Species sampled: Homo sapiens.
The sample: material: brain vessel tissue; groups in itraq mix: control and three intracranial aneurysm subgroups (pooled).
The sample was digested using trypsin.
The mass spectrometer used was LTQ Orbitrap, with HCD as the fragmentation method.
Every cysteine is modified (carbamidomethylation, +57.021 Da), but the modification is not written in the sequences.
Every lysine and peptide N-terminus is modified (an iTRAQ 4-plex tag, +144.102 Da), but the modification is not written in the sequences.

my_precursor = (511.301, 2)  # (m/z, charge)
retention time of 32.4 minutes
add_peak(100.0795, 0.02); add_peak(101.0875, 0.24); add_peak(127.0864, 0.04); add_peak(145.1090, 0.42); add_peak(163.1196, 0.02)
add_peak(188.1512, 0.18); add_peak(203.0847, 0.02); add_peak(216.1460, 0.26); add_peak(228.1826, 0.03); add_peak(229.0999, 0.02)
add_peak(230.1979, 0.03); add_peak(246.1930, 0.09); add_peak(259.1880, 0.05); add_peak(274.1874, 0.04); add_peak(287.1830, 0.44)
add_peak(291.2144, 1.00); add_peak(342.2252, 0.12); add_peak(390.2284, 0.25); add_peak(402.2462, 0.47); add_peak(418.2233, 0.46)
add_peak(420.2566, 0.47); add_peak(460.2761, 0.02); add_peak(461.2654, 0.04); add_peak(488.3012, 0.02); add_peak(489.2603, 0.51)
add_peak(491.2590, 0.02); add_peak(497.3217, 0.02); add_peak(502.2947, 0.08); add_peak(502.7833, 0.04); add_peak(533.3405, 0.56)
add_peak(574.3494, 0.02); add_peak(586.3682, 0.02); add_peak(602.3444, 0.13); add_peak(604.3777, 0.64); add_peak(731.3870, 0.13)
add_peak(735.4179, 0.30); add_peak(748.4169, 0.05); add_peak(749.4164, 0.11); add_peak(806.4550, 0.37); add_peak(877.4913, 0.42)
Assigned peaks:
291.2144 → y(1)
420.2566 → y(2)
533.3405 → y(3)
604.3777 → y(4)
735.4179 → y(5)
806.4550 → y(6)
216.1460 → b(1)
287.1830 → b(2)
418.2233 → b(3)
489.2603 → b(4)
602.3444 → b(5)
731.3870 → b(6)
274.1874 → y(1)-NH3
402.2462 → y(2)-H2O
586.3682 → y(4)-H2O
188.1512 → a(1)
259.1880 → a(2)
390.2284 → a(3)
461.2654 → a(4)
574.3494 → a(5)
502.2947 → precursor-H2O(2+)
502.7833 → precursor-NH3(2+)
203.0847 → internal-AM
145.1090 → whole tag
Putative peptide: AAMALEK
Confidence in the match: 99%
PTMs: only the fixed ones; Elemental formula: C39[13C]6H80N10[15N]2O12S; Theoretical neutral mass: 1020.5881 Da; Matched intensity: 84%; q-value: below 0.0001; Protein: Ferritin light chain (FTL, P02792); Protein positions: 99-105; Measured neutral mass: 1020.587 Da; Order not fixed by the main ion series: none